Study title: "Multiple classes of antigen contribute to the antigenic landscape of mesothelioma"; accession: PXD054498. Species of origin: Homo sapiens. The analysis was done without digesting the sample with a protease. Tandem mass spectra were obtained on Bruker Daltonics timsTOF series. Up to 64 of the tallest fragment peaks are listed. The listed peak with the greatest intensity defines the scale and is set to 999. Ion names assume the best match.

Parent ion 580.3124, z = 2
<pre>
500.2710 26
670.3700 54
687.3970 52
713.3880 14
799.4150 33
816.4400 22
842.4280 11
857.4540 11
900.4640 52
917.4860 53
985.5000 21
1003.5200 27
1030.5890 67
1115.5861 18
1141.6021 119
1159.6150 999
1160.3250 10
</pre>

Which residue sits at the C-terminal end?
R = arginine.

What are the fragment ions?
687.3970  y_5+
816.4400  y_6+
917.4860  y_7+
985.5000  b_8+
500.2710  y_3-NH3+
670.3700  y_5-NH3+
799.4150  y_6-NH3+
900.4640  y_7-NH3+
1159.6150  parent+

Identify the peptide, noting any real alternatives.
ELTEGIWRR
Assignment confidence: 0.99

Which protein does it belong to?
FACT complex subunit SSRP1 (SSRP1, Q08945), residues 47 to 55.